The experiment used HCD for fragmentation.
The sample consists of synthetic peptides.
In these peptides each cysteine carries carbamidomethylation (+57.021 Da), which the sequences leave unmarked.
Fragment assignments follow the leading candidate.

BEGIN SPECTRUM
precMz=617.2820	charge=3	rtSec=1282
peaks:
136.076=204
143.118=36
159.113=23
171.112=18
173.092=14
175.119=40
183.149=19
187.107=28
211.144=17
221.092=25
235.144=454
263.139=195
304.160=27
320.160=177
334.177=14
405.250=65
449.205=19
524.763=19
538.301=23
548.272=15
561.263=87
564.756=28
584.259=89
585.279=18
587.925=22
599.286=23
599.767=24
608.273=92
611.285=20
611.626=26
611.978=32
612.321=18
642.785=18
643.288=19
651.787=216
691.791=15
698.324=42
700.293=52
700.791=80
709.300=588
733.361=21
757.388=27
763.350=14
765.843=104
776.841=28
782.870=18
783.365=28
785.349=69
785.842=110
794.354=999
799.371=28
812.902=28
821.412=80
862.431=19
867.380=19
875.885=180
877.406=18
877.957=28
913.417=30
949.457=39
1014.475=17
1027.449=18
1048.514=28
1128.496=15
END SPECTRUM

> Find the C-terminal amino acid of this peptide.
Residue: arginine (R).

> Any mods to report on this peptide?
No, there is none to report.

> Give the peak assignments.
175.119 = y1 +R, 304.160 = y2 +E, 561.263 = y5 +GAE, 698.324 = y6 +H, 799.371 = y7 +T, 913.417 = y8 +N, 1128.496 = y10 +NT, 564.756 = y10^2, 608.273 = y11^2 +S, 651.787 = y12^2 +S, 709.300 = y13^2 +D, 765.843 = y14^2 +I, 794.354 = y15^2 +G, 875.885 = y16^2 +Y, 584.259 = y16^3, 263.139 = b2 +VY, 320.160 = b3 +G, 548.272 = b5 +ID, 642.785 = y12-18^2, 700.293 = y13-18^2, 700.791 = y13-17^2, 785.349 = y15-18^2, 785.842 = y15-17^2, 867.380 = y16-17^2, 235.144 = a2, 143.118 = internal GI-28, 171.112 = internal GI, 221.092 = internal YG, 334.177 = internal YGI, 449.205 = internal YGID, 136.076 = imm. Y, 643.288 = y12-18^2 13C

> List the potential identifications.
VYGIDSSNTNTHGAEER, probability 99%